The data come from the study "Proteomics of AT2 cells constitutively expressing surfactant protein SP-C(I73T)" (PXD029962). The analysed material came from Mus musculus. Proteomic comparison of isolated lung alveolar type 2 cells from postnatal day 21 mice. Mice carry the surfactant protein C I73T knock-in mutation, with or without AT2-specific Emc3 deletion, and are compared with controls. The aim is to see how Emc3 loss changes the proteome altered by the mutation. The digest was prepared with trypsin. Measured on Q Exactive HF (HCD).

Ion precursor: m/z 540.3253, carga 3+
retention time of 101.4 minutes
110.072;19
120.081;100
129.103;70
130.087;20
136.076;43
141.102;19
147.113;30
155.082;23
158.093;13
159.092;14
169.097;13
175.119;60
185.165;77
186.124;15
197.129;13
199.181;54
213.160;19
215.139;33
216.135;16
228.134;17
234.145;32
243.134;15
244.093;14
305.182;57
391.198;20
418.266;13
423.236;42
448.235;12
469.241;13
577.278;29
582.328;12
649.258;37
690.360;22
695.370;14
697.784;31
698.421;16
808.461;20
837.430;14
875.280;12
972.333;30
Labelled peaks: 129.103: y1-H2O | 130.087: y1-NH3 | 136.076: imm. Y | 147.113: y1 | 185.165: a2 | 213.160: b2 | 216.135: y2-H2O | 234.145: y2 | 305.182: y3 | 391.198: LNY internal | 418.266: y4 | 695.370: y6 | 698.421: b6 | 808.461: y7
Match: LVQTK[+57.0215]AILNYIASK
Estimated probability: 65%
Lower-ranked matches: [+57.0215]-LVQTKAILNYIASK (confidence 5%)
Localization is not certain.